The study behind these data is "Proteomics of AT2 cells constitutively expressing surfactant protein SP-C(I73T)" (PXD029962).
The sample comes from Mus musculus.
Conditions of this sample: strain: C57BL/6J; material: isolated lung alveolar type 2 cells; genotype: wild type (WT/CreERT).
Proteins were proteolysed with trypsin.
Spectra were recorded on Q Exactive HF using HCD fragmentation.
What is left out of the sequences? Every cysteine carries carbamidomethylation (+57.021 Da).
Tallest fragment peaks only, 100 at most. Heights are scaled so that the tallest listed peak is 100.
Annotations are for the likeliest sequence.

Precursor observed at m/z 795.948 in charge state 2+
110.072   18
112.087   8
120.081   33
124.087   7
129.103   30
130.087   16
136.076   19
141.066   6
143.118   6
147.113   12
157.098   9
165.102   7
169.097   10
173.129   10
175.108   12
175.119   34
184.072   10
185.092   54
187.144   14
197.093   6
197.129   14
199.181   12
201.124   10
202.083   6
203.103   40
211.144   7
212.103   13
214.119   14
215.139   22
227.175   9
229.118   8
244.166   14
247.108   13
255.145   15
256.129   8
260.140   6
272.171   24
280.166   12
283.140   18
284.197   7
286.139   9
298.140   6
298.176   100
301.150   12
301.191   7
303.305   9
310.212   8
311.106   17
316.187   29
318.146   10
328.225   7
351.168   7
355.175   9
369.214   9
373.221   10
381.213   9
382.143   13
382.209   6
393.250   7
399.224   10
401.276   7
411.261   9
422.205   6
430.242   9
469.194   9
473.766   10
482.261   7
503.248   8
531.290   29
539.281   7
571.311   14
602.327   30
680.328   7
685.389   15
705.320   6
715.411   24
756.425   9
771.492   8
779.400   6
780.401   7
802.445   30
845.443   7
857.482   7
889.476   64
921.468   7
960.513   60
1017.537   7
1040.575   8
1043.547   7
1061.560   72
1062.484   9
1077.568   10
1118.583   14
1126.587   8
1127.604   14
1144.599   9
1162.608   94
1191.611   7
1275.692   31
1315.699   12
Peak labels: {"y1 +R": 175.119, "y2 +P": 272.171, "y3 +T": 373.221, "y4 +G": 430.242, "y5 +T": 531.290, "y6 +A": 602.327, "y7 +L": 715.411, "y8 +S": 802.445, "y9 +S": 889.476, "y10 +A": 960.513, "y11 +T": 1061.560, "y12 +T": 1162.608, "y13 +L": 1275.692, "b2 +TT": 203.103, "b3 +I": 316.187, "y2-NH3": 255.145, "y11-H2O": 1043.547, "y12-H2O": 1144.599, "b2-H2O": 185.092, "b3-H2O": 298.176, "b4-H2O": 411.261, "a2": 175.108, "int SL-CO": 173.129, "int TI-CO": 187.144, "int TI-H2O": 197.129, "int IL-CO": 199.181, "int SL": 201.124, "int TI": 215.139, "int IL": 227.175, "int GTP": 256.129, "int TIL-H2O": 310.212, "int TIL": 328.225, "Imm-R-NH3": 112.087}
Top candidate: TTILTTASSLATGTPR
Certainty: high
Competing matches: none
Chemical formula: C67H119N19O25
Intensity explained: 57%
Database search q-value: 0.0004
Protein: Mucin-2 (Muc5b, E9Q5I3)
Residues: 2641-2656
Taxon: Mus musculus
Neutral mass: 1589.881 Da